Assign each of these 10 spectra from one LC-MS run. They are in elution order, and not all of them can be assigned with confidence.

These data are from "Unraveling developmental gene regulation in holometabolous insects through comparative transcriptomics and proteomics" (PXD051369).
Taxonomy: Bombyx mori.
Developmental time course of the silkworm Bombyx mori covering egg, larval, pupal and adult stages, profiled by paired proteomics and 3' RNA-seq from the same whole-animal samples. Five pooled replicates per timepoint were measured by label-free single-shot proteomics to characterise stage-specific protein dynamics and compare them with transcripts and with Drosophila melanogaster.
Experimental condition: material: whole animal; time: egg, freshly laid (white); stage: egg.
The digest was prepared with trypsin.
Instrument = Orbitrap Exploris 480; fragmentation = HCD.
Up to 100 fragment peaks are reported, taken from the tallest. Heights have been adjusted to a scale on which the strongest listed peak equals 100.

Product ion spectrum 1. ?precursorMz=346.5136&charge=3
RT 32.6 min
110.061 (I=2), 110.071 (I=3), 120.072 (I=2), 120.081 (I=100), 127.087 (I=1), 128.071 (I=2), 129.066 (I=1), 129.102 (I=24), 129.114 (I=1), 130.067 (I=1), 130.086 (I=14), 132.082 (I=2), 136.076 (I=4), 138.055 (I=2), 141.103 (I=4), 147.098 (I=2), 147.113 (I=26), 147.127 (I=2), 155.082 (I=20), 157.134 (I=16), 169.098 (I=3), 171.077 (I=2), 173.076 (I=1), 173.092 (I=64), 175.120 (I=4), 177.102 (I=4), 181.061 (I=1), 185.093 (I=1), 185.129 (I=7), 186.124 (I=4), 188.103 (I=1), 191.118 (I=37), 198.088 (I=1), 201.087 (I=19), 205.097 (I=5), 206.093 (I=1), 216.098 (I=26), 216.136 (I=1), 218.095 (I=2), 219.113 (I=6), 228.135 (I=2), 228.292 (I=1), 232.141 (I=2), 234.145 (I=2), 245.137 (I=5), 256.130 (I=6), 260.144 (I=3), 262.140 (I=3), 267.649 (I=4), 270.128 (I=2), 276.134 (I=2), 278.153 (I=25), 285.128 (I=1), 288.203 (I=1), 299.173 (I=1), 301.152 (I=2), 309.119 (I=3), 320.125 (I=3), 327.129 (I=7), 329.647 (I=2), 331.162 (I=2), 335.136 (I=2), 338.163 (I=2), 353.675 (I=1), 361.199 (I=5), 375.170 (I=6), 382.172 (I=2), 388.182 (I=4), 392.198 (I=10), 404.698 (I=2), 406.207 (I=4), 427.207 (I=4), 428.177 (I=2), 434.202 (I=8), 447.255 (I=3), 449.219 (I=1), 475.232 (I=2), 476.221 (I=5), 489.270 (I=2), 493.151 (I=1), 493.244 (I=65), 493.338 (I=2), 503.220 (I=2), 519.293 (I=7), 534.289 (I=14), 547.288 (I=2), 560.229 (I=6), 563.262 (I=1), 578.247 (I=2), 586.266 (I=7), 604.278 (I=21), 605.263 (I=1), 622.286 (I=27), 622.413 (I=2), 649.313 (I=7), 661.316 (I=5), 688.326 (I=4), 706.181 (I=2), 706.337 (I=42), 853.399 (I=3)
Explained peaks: y1 +K (147.11) | y2 +D (262.14) | y3 +K[Carbamidomethyl] (447.26) | y4 +S (534.29) | y4++ (267.65) | y5 +D (649.31) | y6 +G (706.34) | y6++ (353.68) | y7 +F (853.40) | y7++ (427.21) | b2 +IA (185.13) | y1-H2O (129.10) | y1-NH3 (130.09) | y6-H2O (688.33) | a2 (157.13) | AFG internal (276.13) | FGD internal (320.13) | DSK[Carbamidomethyl] internal (388.18) | F immonium (120.08)
Match: IAFGDSK[Carbamidomethyl]DK, favoured

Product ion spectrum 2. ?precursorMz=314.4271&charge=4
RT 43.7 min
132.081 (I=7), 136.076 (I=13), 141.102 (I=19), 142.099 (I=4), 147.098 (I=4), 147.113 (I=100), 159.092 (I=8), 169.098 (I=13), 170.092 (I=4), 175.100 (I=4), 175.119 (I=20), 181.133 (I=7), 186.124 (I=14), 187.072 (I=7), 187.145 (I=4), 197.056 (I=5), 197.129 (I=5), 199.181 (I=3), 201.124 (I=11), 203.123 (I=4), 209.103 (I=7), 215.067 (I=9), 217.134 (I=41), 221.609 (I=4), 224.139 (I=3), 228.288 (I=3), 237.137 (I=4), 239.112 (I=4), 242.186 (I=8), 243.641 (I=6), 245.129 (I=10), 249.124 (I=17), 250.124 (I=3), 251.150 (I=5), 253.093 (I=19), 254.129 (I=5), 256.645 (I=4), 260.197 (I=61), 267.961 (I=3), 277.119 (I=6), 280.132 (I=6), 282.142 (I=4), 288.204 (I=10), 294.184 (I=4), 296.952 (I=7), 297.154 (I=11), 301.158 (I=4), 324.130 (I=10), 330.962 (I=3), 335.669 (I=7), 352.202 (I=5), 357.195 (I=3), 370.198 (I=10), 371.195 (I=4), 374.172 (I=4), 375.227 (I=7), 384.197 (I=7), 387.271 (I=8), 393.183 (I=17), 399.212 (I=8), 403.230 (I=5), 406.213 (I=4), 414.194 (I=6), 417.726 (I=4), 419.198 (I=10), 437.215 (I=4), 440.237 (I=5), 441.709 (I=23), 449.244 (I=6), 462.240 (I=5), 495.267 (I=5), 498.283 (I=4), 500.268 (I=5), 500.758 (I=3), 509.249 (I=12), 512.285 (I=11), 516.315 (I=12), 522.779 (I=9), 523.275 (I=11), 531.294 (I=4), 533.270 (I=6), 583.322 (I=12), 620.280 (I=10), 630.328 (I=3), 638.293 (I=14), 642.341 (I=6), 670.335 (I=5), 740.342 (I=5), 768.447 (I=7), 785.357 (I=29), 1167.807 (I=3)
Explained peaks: y1 +K (147.11) | y2 +I (260.20) | y3 +D (375.23) | y4 +H (512.29) | y4++ (256.65) | y5 +A (583.32) | y7++ +EK[Carbamidomethyl] (449.24) | y8++ +F (522.78) | b9+++ (370.20) | y2-H2O (242.19) | y7-H2O++ (440.24) | AHD internal (324.13) | PFE internal (374.17) | AHDI internal (437.22) | K[Carbamidomethyl]AHD internal (509.25) | FEK[Carbamidomethyl]A internal (533.27) | PFEK[Carbamidomethyl]A internal (630.33)
Match: LPFEK[Carbamidomethyl]AHDIK, favoured

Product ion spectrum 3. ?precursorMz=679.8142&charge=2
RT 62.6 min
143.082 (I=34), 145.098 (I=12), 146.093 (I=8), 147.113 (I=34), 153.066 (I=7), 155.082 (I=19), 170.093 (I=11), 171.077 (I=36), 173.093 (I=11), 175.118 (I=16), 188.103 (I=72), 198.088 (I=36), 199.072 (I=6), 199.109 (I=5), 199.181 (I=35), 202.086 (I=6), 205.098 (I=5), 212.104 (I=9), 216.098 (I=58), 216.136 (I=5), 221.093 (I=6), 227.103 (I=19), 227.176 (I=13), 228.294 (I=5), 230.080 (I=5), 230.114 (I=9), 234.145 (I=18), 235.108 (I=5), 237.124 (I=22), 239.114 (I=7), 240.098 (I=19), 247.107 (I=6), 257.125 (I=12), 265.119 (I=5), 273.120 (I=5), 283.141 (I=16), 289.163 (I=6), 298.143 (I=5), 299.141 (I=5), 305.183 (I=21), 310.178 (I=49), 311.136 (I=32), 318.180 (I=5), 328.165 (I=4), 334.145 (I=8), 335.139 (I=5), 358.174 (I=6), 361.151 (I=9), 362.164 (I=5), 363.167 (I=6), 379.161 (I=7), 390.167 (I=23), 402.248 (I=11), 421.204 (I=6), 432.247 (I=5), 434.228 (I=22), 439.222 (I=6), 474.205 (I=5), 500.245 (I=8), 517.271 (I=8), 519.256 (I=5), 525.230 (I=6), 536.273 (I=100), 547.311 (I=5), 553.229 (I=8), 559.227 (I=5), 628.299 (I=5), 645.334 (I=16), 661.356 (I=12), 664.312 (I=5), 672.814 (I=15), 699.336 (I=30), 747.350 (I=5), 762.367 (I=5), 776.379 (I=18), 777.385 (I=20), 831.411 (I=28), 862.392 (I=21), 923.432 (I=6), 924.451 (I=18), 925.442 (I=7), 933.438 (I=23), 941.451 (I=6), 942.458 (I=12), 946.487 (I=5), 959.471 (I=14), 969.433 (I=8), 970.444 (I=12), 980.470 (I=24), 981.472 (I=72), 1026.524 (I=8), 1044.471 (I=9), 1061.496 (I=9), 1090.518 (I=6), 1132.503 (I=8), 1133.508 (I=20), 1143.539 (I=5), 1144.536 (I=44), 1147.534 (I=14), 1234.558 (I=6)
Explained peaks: y1 +K (147.11) | y2 +S (234.15) | y3 +A (305.18) | y4 +E (434.23) | y5 +I (547.31) | y6 +N (661.36) | y7 +N[Deamidated] (776.38) | y9 +GF (980.47) | y10 +Y (1143.54) | b2 +NT (216.10) | b3 +Y (379.16) | y2-H2O (216.14) | b2-H2O (198.09) | b2-NH3 (199.07) | b3-H2O (361.15) | a2 (188.10)
Match: NTYGFN[Deamidated]NIEASK, probable / NTYGFNN[Deamidated]IEASK, outside chance
Same sequence; the site is what is uncertain.
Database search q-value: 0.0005
Stretches of unproven order: N1-T2, G4-F5

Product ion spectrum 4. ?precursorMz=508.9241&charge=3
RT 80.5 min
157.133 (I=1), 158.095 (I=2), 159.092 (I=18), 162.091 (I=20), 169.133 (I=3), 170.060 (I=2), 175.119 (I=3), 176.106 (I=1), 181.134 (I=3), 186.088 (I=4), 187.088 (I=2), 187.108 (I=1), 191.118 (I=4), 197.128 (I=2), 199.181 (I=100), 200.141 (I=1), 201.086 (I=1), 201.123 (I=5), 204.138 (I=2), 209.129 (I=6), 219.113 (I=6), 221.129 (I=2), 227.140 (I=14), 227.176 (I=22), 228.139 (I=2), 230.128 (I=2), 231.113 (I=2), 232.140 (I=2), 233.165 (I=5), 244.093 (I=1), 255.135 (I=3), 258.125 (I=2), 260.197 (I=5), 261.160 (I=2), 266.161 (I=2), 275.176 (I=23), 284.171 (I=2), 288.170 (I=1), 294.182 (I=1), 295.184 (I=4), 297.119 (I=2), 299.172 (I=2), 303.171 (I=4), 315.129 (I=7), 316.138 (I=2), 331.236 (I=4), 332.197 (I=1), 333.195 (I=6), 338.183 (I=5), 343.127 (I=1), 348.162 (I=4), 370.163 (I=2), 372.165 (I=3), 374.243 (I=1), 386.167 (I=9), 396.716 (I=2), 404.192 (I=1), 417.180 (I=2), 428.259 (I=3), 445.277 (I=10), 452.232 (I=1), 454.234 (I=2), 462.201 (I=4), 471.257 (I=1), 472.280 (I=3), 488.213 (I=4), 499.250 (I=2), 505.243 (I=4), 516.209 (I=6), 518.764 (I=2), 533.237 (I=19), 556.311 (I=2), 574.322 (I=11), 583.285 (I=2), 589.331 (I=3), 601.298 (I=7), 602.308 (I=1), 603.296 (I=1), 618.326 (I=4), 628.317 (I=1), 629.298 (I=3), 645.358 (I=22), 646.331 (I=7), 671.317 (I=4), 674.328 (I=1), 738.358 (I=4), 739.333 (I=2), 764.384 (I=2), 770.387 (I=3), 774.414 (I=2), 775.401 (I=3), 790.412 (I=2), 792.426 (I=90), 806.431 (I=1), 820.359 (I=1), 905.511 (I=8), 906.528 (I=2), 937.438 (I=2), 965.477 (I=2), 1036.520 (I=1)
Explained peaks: y2 +HK (284.17) | y5 +ETS (601.30) | y6 +H (738.36) | y8 +NI (965.48) | y9 +A (1036.52) | y9++ (518.76) | b2 +[Delta:H(2)C(2)]-LY (303.17) | b5 +WAN (674.33) | y2-H2O (266.16) | y4-H2O (454.23) | y5-H2O (583.29) | y10-NH3++ (603.30) | b6-NH3 (770.39) | a2 (275.18) | W immonium (159.09)
Match: [Delta:H(2)C(2)]-LYWANIHETSHK, outside chance

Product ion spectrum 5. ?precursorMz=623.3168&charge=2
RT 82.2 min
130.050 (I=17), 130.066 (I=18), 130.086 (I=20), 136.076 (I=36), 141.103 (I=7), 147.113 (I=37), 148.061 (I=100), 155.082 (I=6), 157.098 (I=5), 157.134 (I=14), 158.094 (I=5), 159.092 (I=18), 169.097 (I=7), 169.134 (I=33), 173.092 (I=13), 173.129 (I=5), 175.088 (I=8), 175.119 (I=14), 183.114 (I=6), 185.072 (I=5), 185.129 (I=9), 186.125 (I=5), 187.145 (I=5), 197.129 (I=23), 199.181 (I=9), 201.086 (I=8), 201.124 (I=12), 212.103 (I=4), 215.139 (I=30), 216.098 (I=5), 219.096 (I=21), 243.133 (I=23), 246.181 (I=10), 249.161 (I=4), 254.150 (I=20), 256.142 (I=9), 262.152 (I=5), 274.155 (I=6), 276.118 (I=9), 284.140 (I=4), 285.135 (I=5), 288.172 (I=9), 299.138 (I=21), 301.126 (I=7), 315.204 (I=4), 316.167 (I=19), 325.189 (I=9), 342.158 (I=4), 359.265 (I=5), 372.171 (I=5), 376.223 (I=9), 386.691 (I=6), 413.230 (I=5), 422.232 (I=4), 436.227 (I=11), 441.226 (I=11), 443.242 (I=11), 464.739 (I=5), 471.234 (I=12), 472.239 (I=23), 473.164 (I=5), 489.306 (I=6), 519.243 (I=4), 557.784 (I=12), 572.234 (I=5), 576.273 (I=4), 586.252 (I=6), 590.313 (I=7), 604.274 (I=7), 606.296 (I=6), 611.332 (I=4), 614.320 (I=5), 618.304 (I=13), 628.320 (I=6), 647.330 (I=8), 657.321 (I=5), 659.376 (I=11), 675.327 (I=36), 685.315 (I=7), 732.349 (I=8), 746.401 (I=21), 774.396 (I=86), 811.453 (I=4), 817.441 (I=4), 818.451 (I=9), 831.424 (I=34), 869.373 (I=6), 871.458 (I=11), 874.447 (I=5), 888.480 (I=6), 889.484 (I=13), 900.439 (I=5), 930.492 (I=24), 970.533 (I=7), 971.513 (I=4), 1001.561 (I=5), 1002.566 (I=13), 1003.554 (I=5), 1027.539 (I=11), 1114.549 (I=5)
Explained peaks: y1 +E (148.06) | y2 +A (219.10) | y3 +G (276.12) | y5 +PV (472.24) | y7 +GV (628.32) | b4 (471.23) | b5 +F (618.30) | b6 +G (675.33) | b7 +V (774.40) | b8 +P (871.46) | b8++ (436.23) | b9 +V (970.53) | b10 +G (1027.54) | y1-H2O (130.05) | y2-H2O (201.09) | b3-H2O (316.17) | b6-H2O (657.32) | a4 (443.24) | a5 (590.31) | a6 (647.33) | a7 (746.40) | prec-H2O++ (614.32) | GVP internal (254.15) | PVGA internal (325.19) | HFG internal (342.16) | HFGV internal (441.23) | Y immonium (136.08)
Match: VAYHFGVPVGAE, secure
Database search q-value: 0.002
Stretches of unproven order: V1-H4

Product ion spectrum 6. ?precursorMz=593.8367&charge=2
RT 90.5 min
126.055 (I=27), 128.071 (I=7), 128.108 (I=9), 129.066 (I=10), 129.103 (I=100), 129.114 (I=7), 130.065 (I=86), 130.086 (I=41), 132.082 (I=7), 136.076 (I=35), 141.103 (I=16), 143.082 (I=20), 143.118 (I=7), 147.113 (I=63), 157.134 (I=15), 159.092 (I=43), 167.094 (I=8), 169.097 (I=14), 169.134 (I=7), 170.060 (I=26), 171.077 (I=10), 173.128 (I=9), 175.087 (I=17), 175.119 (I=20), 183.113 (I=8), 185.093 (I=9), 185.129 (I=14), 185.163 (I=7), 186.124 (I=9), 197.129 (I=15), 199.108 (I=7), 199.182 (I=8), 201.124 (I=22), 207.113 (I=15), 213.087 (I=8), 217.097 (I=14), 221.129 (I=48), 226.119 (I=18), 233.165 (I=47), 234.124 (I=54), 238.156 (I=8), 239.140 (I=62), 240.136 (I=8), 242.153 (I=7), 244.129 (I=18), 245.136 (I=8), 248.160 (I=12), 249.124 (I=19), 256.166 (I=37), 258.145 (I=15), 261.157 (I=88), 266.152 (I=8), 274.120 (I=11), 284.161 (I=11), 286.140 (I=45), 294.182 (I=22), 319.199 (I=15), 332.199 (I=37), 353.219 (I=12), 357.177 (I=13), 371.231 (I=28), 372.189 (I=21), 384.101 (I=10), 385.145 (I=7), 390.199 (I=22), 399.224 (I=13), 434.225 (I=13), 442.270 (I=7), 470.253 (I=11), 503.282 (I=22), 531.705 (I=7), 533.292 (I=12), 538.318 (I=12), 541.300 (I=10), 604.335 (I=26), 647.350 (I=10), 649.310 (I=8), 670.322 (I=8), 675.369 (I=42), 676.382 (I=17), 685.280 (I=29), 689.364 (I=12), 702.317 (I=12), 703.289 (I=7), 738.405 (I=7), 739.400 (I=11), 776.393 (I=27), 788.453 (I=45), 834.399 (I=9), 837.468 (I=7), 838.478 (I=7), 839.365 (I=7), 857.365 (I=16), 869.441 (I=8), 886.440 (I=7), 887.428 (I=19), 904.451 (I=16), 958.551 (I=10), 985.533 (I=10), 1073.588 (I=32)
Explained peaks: y1 +K (147.11) | y2 +T (248.16) | y3 +A (319.20) | y4 +D (434.23) | y5 +V (533.29) | y6 +A (604.34) | y7 +A (675.37) | y8 +L (788.45) | y10 +GI (958.55) | y11 +N[Deamidated] (1073.59) | b3 +IN[Deamidated]G (286.14) | b4 +I (399.22) | y1-H2O (129.10) | y1-NH3 (130.09) | y9-H2O++ (442.27) | a2 (201.12) | a3 (258.15) | a4 (371.23) | LAA internal (256.17) | AAVD internal (357.18)
Match: IN[Deamidated]GILAAVDATK, secure
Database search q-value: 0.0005
Stretches of unproven order: none

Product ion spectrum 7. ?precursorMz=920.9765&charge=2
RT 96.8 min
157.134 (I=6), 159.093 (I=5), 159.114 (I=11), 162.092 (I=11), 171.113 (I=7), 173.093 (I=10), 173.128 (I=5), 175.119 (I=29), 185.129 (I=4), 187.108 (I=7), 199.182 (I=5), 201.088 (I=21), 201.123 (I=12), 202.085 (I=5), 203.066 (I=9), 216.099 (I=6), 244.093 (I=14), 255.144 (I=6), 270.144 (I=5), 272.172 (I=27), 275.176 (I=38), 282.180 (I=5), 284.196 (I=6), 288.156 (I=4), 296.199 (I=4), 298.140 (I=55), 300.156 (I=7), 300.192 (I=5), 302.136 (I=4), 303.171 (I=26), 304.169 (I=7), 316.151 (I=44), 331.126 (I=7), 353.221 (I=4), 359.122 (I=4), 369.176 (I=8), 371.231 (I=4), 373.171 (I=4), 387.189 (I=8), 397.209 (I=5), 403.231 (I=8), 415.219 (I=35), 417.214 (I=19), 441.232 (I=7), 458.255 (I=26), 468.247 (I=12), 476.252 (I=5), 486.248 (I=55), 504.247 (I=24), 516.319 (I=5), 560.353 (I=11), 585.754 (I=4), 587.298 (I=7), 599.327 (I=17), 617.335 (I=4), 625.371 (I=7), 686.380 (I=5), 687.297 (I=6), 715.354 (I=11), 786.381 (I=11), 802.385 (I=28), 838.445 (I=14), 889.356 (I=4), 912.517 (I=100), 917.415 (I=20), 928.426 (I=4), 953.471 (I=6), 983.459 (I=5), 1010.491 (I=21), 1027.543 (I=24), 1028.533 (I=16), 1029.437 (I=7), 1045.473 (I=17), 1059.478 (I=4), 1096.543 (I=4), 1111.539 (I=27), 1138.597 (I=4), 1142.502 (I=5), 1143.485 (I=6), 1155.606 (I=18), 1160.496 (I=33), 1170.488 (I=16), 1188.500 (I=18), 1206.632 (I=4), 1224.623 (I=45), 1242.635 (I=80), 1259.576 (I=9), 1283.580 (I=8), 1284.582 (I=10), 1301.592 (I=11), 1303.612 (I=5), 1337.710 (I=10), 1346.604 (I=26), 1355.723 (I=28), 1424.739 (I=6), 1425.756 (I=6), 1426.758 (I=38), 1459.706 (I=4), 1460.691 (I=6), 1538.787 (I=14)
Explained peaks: y5 (560.35) | y7 +YD (838.45) | y8 +D (953.47) | y9 +G (1010.49) | y10 +T (1111.54) | y11 +L (1224.62) | y12 +I (1337.71) | y13 +S (1424.74) | y14 +N (1538.79) | b2 +[Delta:H(2)C(2)]-LY (303.17) | b3 +N (417.21) | b4 +S (504.25) | b5 +I (617.34) | b5-H2O (599.33) | a2 (275.18) | a4 (476.25)
Match: [Delta:H(2)C(2)]-LYNSILTGDYDSAVRK, probable
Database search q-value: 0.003
Stretches of unproven order: L1-Y2, Y10-D11, S12-K16

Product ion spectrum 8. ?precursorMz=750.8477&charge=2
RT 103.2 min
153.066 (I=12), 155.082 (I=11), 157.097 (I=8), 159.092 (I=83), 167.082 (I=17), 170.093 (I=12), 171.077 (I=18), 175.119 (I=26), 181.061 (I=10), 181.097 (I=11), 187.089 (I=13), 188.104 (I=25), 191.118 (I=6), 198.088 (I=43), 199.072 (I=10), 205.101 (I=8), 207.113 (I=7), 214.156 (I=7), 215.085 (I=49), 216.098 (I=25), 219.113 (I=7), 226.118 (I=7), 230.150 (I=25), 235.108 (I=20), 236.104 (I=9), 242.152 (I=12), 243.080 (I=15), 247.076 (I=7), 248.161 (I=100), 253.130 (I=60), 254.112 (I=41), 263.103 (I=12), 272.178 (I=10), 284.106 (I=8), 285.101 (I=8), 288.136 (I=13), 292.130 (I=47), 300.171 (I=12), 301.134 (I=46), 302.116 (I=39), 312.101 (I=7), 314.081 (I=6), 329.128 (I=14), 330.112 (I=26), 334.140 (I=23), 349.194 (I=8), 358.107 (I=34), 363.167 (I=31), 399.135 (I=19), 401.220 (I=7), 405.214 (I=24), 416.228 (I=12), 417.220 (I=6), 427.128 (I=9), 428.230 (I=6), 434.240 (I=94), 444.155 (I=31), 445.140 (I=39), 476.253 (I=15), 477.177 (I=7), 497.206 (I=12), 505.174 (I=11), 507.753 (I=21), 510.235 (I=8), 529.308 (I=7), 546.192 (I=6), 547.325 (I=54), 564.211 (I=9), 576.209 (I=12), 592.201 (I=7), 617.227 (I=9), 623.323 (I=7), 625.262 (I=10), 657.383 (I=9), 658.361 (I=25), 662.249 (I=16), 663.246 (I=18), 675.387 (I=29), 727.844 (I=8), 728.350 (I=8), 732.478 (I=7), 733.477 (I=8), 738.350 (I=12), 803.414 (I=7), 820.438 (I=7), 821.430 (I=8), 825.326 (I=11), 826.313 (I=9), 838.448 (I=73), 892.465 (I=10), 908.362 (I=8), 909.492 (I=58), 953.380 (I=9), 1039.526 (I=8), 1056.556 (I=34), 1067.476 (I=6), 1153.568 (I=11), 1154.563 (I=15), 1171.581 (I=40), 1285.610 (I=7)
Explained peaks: none made
Match: not identified

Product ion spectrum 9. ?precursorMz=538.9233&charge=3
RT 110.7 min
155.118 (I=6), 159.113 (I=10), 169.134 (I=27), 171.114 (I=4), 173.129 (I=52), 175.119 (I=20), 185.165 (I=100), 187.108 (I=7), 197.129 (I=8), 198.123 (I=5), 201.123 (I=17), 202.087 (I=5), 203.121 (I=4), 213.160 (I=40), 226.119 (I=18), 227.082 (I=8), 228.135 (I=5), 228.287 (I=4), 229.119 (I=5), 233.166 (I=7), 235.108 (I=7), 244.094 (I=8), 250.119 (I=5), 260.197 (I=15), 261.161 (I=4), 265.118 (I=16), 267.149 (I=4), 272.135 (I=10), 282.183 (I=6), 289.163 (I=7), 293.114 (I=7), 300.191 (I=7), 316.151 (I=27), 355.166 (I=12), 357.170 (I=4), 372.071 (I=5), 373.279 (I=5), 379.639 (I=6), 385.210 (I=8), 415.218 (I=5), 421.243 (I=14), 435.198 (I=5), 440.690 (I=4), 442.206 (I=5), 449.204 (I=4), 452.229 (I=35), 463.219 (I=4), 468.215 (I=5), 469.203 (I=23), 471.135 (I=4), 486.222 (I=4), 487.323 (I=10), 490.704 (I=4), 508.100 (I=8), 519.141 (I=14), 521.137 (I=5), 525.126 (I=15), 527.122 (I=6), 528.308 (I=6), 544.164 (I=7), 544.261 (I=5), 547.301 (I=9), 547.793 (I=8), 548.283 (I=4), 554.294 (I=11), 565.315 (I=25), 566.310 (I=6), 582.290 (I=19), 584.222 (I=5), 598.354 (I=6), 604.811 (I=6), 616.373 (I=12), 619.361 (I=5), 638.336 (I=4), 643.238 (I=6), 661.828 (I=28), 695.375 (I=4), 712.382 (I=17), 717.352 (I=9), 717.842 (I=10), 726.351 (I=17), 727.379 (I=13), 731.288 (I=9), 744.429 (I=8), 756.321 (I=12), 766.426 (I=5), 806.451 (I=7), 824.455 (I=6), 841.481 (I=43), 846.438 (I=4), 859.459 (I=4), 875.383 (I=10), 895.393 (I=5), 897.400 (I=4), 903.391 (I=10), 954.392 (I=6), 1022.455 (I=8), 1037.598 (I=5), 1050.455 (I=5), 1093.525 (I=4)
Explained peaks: y1 +R (175.12) | y2 +N (289.16) | y3 +Y (452.23) | y4 +I (565.32) | y5 +F (712.38) | y6 +F (859.46) | y9++ +D[Cation:Na]VL (604.81) | y10++ +N (661.83) | y11++ +E (726.35) | b2 +YE (293.11) | b4 +ND[Cation:Na] (544.16) | b5 +V (643.24) | b6 +L (756.32) | b7 +F (903.39) | b8 +F (1050.46) | y2-NH3 (272.14) | y3-NH3 (435.20) | y4-H2O (547.30) | y4-NH3 (548.28) | y11-H2O++ (717.35) | y11-NH3++ (717.84) | a2 (265.12)
Match: YENDVLFFIYNR + a sodium ion in place of a proton (+21.982 Da) (site open), probable

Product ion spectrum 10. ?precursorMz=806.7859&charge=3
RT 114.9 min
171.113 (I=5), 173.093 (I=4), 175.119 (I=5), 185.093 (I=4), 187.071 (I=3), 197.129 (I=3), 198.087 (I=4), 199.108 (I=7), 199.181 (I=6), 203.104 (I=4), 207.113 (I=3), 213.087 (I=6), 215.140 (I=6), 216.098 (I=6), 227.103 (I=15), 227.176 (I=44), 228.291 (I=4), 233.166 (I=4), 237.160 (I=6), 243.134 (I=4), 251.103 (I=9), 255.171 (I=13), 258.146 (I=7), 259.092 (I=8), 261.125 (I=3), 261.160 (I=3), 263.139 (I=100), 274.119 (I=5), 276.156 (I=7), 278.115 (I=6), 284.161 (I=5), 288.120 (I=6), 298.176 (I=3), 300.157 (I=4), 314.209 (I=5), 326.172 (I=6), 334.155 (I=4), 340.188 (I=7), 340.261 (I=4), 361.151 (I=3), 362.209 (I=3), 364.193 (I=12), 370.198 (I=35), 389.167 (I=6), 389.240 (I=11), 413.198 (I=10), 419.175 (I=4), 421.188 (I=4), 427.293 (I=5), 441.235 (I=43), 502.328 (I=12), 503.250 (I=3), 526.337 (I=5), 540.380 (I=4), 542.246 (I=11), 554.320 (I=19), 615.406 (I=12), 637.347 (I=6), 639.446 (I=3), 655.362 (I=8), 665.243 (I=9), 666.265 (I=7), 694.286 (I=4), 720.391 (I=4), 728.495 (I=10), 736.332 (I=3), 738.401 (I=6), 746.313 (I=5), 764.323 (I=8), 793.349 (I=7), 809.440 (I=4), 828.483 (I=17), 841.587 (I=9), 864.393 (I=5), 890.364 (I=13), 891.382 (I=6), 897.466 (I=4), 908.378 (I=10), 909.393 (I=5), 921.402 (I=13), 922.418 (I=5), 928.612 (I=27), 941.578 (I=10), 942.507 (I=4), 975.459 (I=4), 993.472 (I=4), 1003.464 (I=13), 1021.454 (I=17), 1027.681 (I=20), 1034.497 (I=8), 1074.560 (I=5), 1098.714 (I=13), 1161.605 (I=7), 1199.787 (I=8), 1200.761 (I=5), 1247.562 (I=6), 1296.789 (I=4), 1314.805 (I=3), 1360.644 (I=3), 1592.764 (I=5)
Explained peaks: y2 +EK (276.16) | y3 +L (389.24) | y4 +L (502.33) | y5 +L (615.41) | y6 +I (728.50) | y7 +L (841.59) | y8 +S (928.61) | y9 +V (1027.68) | y10 +A (1098.71) | b2 +[Acetyl]-LV (255.17) | b3 +D (370.20) | b4 +A (441.24) | b5 +I (554.32) | b6 +T (655.36) | y2-H2O (258.15) | y12-NH3 (1296.79) | b2-H2O (237.16) | b7-H2O (738.40) | b8-H2O (809.44) | a2 (227.18) | TAD internal (288.12) | DAI internal (300.16) | SLI internal (314.21) | LIL internal (340.26) | TTAD internal (389.17) | SLIL internal (427.29)
Match: [Acetyl]-LVDAITTADYNTAVSLILLLEK, probable
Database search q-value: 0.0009
Stretches of unproven order: L1-V2, T7-T12, E21-K22